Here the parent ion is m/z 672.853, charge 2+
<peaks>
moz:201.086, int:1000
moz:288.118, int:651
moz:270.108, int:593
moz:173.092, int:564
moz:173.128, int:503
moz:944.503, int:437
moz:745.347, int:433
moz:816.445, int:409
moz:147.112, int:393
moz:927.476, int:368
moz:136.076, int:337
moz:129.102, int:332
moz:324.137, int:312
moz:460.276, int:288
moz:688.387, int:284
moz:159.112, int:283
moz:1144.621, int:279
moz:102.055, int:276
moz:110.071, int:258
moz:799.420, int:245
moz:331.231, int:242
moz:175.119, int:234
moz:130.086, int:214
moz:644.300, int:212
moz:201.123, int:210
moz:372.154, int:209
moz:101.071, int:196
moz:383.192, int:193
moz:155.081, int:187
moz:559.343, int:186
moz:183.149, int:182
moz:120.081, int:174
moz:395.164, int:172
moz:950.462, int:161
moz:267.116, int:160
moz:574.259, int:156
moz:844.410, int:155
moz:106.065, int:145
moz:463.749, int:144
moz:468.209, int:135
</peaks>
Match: AESLQQEVEALK (0.99)
Modifications: none | Elemental formula: C57H97N15O22 | Intensity explained: 67% | Source protein: Dynactin subunit 1 (DCTN1, Q14203) | Position in protein: 318-329 | Species: Homo sapiens | Observed mass: 1343.691 Da | Residues the ladder does not order: A1-E2, A10-L11
Marked peaks: {"147.112": "y(1)", "331.231": "y(3)", "460.276": "y(4)", "559.343": "y(5)", "688.387": "y(6)", "816.445": "y(7)", "944.503": "y(8)", "1144.621": "y(10)", "201.086": "b(2)", "288.118": "b(3)", "129.102": "y(1)-H2O", "130.086": "y(1)-NH3", "799.420": "y(7)-NH3", "927.476": "y(8)-NH3", "463.749": "y(8)-H2O++", "270.108": "b(3)-H2O", "383.192": "b(4)-H2O", "173.092": "a(2)", "173.128": "int(SL-CO)", "201.123": "int(SL)", "101.071": "imm. Q", "102.055": "imm. E"}

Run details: The sample analysed here came from Homo sapiens. The sample: strain: HEK293T; material: cells (anti-FLAG immunoprecipitate); treatment: empty vector control; time: 48 h after transfection; extract: glycine eluate, trypsin digest. Protease used: trypsin. Spectra from Q Exactive, fragmentation method HCD.